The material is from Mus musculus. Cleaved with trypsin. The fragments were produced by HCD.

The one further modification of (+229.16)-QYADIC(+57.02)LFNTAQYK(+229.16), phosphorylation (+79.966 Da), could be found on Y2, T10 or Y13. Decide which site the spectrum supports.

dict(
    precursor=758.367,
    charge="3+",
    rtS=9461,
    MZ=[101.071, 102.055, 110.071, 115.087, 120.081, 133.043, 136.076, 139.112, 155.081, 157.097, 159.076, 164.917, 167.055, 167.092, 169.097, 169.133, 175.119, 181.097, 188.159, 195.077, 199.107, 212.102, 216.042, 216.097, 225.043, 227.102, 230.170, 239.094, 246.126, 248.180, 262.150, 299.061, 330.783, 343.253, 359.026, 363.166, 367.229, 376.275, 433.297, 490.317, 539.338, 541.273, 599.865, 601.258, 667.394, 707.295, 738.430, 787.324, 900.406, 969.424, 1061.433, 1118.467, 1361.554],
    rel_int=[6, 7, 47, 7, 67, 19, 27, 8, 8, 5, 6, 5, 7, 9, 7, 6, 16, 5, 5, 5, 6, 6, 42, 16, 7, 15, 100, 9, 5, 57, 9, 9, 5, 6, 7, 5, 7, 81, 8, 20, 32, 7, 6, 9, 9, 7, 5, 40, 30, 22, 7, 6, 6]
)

Y2 carries the modification: (+229.16)-QY(+79.97)ADIC(+57.02)LFNTAQYK(+229.16). Evidence: b2 at 601.258, b4 at 787.324 and b5 at 900.406. Fits Y2. Does not fit T10. ion(s): y2 at 539.338, b4 at 787.324 and b5 at 900.406 | fits: Y2 | does not fit: Y13.

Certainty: fairly high, 90%
Annotated peaks: imm. Q 101.07, imm. F 120.08, imm. C(cam) 133.04, imm. Y 136.08, imm. Y(ph) 216.04, tag ion 230.17, internal-FNT 363.17, y1 376.28, y2 539.34, b2 601.26, y3 667.39, y4 738.43, b4 787.32, b5 900.41